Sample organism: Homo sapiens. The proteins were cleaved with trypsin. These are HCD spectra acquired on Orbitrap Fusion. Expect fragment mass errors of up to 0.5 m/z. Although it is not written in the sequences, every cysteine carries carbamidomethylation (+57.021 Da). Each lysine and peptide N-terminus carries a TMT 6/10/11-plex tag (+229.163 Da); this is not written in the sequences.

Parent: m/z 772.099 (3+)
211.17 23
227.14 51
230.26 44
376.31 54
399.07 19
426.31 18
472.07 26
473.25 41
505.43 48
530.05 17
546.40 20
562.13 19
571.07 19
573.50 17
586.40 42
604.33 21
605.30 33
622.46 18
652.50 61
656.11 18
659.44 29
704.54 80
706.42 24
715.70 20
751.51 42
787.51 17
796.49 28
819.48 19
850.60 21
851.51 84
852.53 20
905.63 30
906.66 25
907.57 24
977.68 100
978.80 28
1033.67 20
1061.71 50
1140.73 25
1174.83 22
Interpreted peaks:
- y(1), 376.31
- b(5)^2, 426.31
- y(2), 505.43
- y(7)-H2O^2, 562.13
- y(7)^2, 571.07
- b(3), 605.30
- y(3), 652.50
- b(4), 704.54
- y(4), 751.51
- b(5), 851.51
- b(5) 13C, 852.53
- y(6), 977.68
- b(7), 1061.71
- y(7), 1140.73
- b(8), 1174.83
Candidate peptides:
#1 EM(ox)VVFPLLYPEVFEK, probability 99%
PTMs: oxidation on M2
Formula: C106[13C]8H174N18[15N]2O28S
Share of listed intensity explained: 51%
Bonds covered: 10 of 14
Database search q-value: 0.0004
Protein: ATPase family AAA domain-containing protein 2 (ATAD2, Q6PL18)
Precursor neutral mass: 2313.275 Da
Residues whose order the peaks leave open: E1-V3, P6-L7, P10-E11